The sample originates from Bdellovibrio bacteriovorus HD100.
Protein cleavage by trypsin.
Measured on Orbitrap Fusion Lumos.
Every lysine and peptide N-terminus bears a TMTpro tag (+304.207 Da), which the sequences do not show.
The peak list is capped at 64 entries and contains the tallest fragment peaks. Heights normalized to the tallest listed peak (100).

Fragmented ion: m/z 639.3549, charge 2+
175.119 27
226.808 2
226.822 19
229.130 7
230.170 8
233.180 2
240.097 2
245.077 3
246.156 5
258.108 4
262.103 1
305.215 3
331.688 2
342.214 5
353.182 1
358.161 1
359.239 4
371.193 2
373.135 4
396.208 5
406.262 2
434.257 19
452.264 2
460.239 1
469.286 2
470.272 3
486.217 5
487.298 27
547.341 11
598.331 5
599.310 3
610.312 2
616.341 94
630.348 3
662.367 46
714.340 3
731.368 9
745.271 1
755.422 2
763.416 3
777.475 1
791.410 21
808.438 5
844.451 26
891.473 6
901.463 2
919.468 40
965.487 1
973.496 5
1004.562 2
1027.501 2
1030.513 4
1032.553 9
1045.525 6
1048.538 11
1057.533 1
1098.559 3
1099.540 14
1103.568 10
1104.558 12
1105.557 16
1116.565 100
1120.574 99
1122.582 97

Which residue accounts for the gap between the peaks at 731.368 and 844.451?
Observed difference: 113.083. Matching residue: leucine or isoleucine (L/I). Residue mass: 113.084.

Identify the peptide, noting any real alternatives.
EIDEQIAR (0.99)

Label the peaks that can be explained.
175.12 is y1; 229.13 is y2-NH3; 240.10 is internal-EQ-H2O; 245.08 is internal-DE; 246.16 is y2; 258.11 is internal-EQ; 305.22 is tag ion; 342.21 is y3-NH3; 353.18 is internal-EQI-H2O; 358.16 is internal-IDE; 359.24 is y3; 371.19 is internal-EQI; 373.14 is internal-DEQ; 406.26 is a1; 434.26 is b1; 469.29 is y4-H2O; 470.27 is y4-NH3; 486.22 is internal-IDEQ; 487.30 is y4; 547.34 is b2; 598.33 is y5-H2O; 599.31 is y5-NH3; 616.34 is y5; 630.35 is precursor-H2O++; 662.37 is b3; 714.34 is y6-NH3; 731.37 is y6; 763.42 is a4; 791.41 is b4; 844.45 is y7; 891.47 is a5; 901.46 is b5-H2O; 919.47 is b5; 1004.56 is a6; 1032.55 is b6

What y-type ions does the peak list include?
y1, y2, y3, y4, y5, y6 and y7.

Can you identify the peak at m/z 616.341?
m/z 616.341 corresponds to y5, i.e. the last 5 residues (EQIAR), charge 1+.